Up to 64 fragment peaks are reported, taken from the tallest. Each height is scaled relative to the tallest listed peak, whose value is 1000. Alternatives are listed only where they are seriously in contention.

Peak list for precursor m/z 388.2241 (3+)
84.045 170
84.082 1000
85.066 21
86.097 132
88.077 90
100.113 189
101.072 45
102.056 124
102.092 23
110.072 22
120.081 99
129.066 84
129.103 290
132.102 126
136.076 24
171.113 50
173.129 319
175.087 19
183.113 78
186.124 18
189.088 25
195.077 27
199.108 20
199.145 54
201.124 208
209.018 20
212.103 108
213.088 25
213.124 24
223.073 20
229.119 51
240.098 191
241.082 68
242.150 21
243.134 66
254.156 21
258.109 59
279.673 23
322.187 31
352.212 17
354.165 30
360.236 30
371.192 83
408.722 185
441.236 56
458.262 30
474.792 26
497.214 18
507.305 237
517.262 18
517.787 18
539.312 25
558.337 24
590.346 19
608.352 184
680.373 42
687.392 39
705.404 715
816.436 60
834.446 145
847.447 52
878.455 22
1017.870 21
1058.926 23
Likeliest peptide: KTVEPTGKRF
How sure: 99%
Precursor mass error: -0.1 ppm
Cleavages seen: 6 of 9
Protein match: RNA-binding protein RO60 (RO60, P10155)
Residues: 362-371
Observed mass: 1161.650 Da
Ions assigned: 322.187 -> y2, 507.305 -> y4, 254.156 -> y4^2+, 608.352 -> y5, 705.404 -> y6, 834.446 -> y7, 517.787 -> y9^2+, 458.262 -> b4, 590.346 -> y5-H2O, 687.392 -> y6-H2O, 816.436 -> y7-H2O, 408.722 -> y7-H2O^2+, 213.124 -> b2-NH3, 441.236 -> b4-NH3, 84.045 -> imm E-H2O, 84.082 -> imm K-NH3, 102.056 -> imm E, 120.081 -> imm F

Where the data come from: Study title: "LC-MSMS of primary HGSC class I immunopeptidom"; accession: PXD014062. Taxonomy: Homo sapiens. Experimental condition: material: ovarian tumor tissue; clinical group: high-grade serous ovarian carcinoma; extract: MHC class I immunoprecipitated peptides (W6/32). No protease step here; the peptides were measured undigested. Mass spectrometer used: Q Exactive HF.